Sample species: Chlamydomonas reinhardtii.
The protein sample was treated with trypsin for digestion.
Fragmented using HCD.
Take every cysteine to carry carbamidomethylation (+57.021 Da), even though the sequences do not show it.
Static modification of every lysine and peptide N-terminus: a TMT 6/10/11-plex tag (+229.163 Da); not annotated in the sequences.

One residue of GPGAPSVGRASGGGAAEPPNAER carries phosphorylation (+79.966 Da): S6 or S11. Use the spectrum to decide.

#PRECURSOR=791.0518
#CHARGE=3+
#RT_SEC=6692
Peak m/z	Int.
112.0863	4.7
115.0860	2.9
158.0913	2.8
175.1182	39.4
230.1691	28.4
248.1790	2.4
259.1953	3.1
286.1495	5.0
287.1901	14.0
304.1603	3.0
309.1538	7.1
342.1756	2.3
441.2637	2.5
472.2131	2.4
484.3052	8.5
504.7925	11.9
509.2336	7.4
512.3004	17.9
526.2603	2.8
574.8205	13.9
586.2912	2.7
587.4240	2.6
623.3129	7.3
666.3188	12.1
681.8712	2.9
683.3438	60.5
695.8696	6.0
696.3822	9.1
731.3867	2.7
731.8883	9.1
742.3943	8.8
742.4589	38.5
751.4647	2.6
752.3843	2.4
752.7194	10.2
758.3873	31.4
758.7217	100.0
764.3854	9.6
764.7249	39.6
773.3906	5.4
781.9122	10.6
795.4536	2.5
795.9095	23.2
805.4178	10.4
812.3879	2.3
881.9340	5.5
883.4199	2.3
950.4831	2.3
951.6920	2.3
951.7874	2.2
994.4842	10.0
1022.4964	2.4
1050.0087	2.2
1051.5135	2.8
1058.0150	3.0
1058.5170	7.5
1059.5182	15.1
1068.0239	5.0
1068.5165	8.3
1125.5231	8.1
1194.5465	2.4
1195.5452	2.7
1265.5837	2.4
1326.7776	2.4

It is on S11, making the peptide GPGAPSVGRAS(ph)GGGAAEPPNAER. S11, not S6, is consistent with b9++ at 504.7925, b6+ at 696.3822 and b7+ at 795.4536.

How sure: 0.99
Identified fragments: y6+ (683.3438), y1+ (175.1182), precursor-H3PO4+++ (758.3873), tag ion (230.1691), b17-H3PO4++ (795.9095), b4+ (512.3004), b1+ (287.1901), b11-H3PO4++ (574.8205), y6-NH3+ (666.3188), b9++ (504.7925), b6+ (696.3822), a4+ (484.3052), y12+ (1125.5231), int PPNAE (509.2336), int PPN (309.1538), b15-H3PO4++ (695.8696), y2-H2O+ (286.1495), imm(R-NH3) (112.0863), a1+ (259.1953), y2+ (304.1603), y1-NH3+ (158.0913), y13-H3PO4+ isotope (1195.5452), b16-H3PO4++ (731.3867), y5+ (586.2912), b3+ (441.2637), b7+ (795.4536), y4-NH3+ (472.2131), y14-H3PO4+ (1265.5837), y13-H3PO4+ (1194.5465), y6++ (342.1756), y7+ (812.3879), y8+ (883.4199)